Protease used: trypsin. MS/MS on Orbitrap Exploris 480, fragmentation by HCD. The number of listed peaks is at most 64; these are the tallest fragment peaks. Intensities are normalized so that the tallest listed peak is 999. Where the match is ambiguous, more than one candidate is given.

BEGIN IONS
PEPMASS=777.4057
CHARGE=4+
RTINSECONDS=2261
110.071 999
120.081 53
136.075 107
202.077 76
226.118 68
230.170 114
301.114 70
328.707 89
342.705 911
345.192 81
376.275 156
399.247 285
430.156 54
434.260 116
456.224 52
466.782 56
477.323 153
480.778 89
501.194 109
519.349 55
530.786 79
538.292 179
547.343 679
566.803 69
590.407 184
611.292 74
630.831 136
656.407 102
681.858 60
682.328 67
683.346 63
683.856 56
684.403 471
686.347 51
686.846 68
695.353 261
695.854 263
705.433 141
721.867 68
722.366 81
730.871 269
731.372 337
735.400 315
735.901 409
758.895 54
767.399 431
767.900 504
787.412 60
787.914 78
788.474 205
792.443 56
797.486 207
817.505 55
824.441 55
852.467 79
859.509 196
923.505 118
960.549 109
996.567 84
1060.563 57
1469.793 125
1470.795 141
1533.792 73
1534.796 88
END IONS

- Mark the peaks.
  {"imm(H)": 110.071, "imm(F)": 120.081, "imm(Y)": 136.075, "int. PAG": 226.118, "tag ion": 230.170, "int. N[Deamidated]GQ": 301.114, "b4++": 342.705, "y1": 376.275, "b5++": 399.247, "int. N[Deamidated]GQE": 430.156, "b2": 434.260, "y2": 477.323, "b6++": 480.778, "a3": 519.349, "y7++": 530.786, "b7++": 538.292, "b3": 547.343, "b8++": 566.803, "y3": 590.407, "int. PAGFTH": 611.292, "b9++": 630.831, "a4": 656.407, "b4": 684.403, "b10-H2O++": 686.347, "b10-NH3++": 686.846, "b10++": 695.353, "b10++ isotope": 695.854, "y4": 705.433, "b11-H2O++": 721.867, "b11-H2O++ isotope": 722.366, "b11++": 730.871, "b11++ isotope": 731.372, "y12-CH4SO++": 735.400, "y12-CH4SO++ isotope": 735.901, "y12++": 767.399, "y12++ isotope": 767.900, "b12++": 787.412, "b12++ isotope": 787.914, "y5-CH4SO": 788.474, "b5": 797.486, "y5": 852.467, "y6-CH4SO": 859.509, "y6": 923.505, "b6": 960.549, "y7-CH4SO": 996.567, "y7": 1060.563, "y12-CH4SO": 1469.793, "y12-CH4SO isotope": 1470.795, "y12": 1533.792, "y12 isotope": 1534.796}

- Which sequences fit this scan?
    [TMT6plex]-GFLHLYN[Deamidated]GQEAIPAGFTHAM[Oxidation]DLTK[TMT6plex] (confident)

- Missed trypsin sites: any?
  No site was missed.

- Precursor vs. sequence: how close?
  -2.0 ppm, based on a calculated m/z of 777.4073.